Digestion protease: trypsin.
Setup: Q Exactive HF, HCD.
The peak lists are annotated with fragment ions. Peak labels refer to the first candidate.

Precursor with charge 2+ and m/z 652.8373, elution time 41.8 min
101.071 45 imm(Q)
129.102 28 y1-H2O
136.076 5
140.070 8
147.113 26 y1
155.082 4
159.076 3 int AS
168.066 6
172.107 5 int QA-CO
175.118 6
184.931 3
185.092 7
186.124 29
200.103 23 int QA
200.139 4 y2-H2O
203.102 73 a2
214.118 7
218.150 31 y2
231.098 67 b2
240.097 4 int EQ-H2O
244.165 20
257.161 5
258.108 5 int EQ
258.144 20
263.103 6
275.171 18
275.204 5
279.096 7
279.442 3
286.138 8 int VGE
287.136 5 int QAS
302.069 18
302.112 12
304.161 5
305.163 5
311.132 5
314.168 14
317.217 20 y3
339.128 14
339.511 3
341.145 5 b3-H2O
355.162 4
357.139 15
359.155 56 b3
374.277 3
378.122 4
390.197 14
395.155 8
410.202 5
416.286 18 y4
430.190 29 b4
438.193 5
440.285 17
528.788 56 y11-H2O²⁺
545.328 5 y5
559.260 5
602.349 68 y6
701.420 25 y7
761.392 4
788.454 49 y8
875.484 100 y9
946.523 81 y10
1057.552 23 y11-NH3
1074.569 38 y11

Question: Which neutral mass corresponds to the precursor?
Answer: 1303.660 Da, calculated as (m/z − 1.00728) × 2.

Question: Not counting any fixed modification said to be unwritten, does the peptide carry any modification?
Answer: No reportable modification.

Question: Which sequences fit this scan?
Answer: TEQASSVGEVVAK
Match confidence: 99%

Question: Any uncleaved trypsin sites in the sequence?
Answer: No, none.